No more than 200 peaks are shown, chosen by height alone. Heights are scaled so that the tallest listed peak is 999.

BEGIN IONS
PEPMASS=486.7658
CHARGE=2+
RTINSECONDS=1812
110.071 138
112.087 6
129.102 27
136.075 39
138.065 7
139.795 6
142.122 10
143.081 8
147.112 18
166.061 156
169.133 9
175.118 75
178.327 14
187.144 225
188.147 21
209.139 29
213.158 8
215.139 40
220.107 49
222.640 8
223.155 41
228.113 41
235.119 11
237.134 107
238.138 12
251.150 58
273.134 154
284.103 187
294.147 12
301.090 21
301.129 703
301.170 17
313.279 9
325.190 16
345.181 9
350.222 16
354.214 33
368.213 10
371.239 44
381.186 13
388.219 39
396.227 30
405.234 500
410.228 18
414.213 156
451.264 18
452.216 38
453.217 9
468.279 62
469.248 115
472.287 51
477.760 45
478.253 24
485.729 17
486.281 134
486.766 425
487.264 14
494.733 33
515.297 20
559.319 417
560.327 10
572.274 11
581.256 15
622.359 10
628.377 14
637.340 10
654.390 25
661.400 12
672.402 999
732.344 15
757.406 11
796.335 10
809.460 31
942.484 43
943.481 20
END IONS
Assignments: 175.118 -> y1 +R, 371.239 -> y3 +PV, 472.287 -> y4 +T, 559.319 -> y5 +S, 672.402 -> y6 +L, 809.460 -> y7 +H, 405.234 -> y7++, 301.129 -> b2 +YH, 414.213 -> b3 +L, 354.214 -> y3-NH3, 654.390 -> y6-H2O, 396.227 -> y7-H2O++, 273.134 -> a2, 477.760 -> parent-H2O++, 478.253 -> parent-NH3++, 486.766 -> parent++, 223.155 -> HL-CO internal, 251.150 -> HL internal, 110.071 -> Imm-H, 112.087 -> Imm-R-NH3, 136.075 -> Imm-Y, 487.264 -> parent++ 13C, 560.327 -> y5 13C
Putative IDs: {"YHLSTPVR": "99%"}
Modifications: none | Chemical formula: C44H69N13O12 | Calculated mass: 971.5189 Da | Precursor mass error: -1.9 ppm | Matched intensity: 69% | Bond coverage: 6 of 7 | Precursor neutral mass: 971.517 Da | Order taken from the database: P6-V7
Looks chimeric with: TIVHPLNTESAM(+15.99)K, charge 3, m/z 486.25; its peaks: 147.112 -> y1, 215.139 -> b2, 294.147 -> y2, 451.264 -> b4, 452.216 -> y4, 581.256 -> y5, 661.400 -> b6

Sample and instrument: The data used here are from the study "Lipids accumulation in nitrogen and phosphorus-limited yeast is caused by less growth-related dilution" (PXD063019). Species in the dataset: Yarrowia lipolytica and Rhodotorula toruloides. Conditions of this sample: strain: IFO0880; material: cells; method: label-free data-dependent acquisition, Orbitrap Fusion Lumos. Proteins were proteolysed with trypsin. Fragmentation used: HCD.